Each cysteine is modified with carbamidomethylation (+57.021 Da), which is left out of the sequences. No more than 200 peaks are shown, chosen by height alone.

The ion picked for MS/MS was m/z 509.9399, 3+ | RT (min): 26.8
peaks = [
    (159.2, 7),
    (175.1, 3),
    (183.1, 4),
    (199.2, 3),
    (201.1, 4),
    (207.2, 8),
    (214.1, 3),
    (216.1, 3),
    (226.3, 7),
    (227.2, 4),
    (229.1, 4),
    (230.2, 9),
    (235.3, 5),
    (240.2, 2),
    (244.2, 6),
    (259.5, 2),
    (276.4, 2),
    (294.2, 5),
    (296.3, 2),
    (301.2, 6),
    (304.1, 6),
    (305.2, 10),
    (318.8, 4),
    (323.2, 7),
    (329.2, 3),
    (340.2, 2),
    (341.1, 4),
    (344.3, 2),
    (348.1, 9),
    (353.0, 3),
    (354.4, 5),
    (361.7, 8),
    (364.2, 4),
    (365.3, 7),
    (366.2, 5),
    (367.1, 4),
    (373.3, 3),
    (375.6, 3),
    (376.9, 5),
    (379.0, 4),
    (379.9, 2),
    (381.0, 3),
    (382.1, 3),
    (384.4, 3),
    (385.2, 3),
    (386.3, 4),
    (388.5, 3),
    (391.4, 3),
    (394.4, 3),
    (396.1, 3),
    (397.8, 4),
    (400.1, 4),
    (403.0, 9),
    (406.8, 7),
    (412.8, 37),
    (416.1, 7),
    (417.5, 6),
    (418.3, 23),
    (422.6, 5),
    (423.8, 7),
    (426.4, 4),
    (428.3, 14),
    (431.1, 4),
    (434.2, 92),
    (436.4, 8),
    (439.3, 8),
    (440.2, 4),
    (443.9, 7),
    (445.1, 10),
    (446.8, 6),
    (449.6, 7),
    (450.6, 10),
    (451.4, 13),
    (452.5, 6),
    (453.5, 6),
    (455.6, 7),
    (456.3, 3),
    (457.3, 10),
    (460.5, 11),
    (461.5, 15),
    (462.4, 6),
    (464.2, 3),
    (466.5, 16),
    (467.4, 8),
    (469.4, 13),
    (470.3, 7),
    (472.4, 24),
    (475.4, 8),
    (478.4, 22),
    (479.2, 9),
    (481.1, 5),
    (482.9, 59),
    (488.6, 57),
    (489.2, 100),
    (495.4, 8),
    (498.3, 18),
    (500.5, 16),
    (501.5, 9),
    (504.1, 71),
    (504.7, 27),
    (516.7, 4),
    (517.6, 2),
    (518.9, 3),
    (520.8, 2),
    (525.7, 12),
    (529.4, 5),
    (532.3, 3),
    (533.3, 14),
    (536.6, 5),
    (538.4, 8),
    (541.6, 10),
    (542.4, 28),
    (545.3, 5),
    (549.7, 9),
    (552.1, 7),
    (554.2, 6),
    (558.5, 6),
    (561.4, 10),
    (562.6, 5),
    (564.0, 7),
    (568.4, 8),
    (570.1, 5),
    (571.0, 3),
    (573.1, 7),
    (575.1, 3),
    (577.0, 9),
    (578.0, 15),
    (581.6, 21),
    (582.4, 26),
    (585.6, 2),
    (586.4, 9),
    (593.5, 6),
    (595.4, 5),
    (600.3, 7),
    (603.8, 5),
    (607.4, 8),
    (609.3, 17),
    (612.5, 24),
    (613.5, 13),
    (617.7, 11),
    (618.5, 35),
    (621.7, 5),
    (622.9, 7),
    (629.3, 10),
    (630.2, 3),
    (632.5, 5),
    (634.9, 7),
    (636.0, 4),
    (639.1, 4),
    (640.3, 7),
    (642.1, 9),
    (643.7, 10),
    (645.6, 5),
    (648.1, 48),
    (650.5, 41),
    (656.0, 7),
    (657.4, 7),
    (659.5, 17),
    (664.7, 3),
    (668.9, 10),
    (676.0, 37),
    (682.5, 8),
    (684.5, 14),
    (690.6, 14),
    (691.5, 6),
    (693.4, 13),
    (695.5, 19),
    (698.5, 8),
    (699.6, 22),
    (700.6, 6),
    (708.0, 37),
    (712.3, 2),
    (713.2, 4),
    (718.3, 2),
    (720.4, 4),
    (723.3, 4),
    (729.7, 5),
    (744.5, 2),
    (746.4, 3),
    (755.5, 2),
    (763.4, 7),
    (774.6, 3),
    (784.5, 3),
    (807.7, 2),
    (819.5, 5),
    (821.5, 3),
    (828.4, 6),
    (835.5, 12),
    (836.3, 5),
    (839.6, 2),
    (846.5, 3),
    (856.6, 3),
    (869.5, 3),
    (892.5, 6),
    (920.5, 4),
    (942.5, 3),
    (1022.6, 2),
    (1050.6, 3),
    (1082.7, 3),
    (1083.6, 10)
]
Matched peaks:
* 294.2 = y2 +M(+15.99)K
* 365.3 = y3 +A
* 478.4 = y4 +I
* 693.4 = y6 +SQ
* 821.5 = y7 +K
* 892.5 = y8 +A
* 650.5 = y11++ +HNR
* 434.2 = y11+++
* 708.0 = y12++ +D
* 229.1 = b2 +LD
* 835.5 = b7
* 418.3 = b7++
* 1050.6 = b9 +SQ
* 525.7 = b9++
* 617.7 = b11++ +IA
* 682.5 = b12-H2O++
* 348.1 = y3-NH3 or b3-H2O
* 504.1 = parent-H2O+++
* 836.3 = b7 13C
Candidates:
1) LDHNRAKSQIAM(+15.99)K (prob. 0.99)
Modifications: oxidation on M12 | Calculated monoisotopic mass: 1526.7987 Da | Precursor mass error: -0.6 ppm | Share of listed intensity explained: 20% | Bonds covered: 8 of 12 | Precursor neutral mass: 1526.798 Da | Stretches of unproven order: H3-R5, S8-Q9, M12-K13

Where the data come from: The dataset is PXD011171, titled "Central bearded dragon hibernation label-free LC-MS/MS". The sample comes from Pogona vitticeps. Protein cleavage by trypsin. Instrument of acquisition: Orbitrap Fusion Lumos. MS2 resolution: low (0.5 m/z tolerance).